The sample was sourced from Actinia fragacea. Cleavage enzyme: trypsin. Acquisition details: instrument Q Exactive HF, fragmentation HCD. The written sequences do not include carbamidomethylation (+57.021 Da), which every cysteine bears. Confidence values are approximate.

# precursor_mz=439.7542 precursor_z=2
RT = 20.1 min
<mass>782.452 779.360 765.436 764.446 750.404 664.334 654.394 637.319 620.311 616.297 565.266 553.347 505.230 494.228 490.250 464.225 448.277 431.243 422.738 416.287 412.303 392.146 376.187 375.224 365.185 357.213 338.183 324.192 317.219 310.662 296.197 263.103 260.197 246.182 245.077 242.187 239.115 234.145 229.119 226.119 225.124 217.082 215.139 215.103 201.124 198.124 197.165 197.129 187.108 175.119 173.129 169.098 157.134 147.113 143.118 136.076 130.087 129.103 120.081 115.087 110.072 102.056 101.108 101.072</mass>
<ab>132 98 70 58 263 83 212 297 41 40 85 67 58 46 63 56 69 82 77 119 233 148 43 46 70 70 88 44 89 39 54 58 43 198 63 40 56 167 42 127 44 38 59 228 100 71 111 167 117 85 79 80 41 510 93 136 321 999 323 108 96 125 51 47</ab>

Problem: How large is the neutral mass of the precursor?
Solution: It comes to 877.494 Da, via (m/z − 1.00728) × 2.

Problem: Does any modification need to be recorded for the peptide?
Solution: Nope.

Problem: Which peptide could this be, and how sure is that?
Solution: KLFDEVK (99%)

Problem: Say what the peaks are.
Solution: 129.103 = y1-H2O | 147.113 = y1 | 120.081 = immonium F | 130.087 = y1-NH3 | 637.319 = y5 | 750.404 = y6 | 246.182 = y2 | 392.146 = int. FDE | 102.056 = immonium E | 431.243 = precursor-NH3(2+) | 357.213 = y3-H2O | 490.250 = y4 | 505.230 = int. LFDE | 101.108 = a1 | 375.224 = y3 | 376.187 = int. LFD | 242.187 = b2 | 616.297 = b5-NH3
Further peaks fit a co-eluting peptide: VDVAEMSK/2 at m/z 439.72, with 215.103 = b2 | 234.145 = y2 | 365.185 = y3 | 494.228 = y4 | 565.266 = y5 | 664.334 = y6 | 779.360 = y7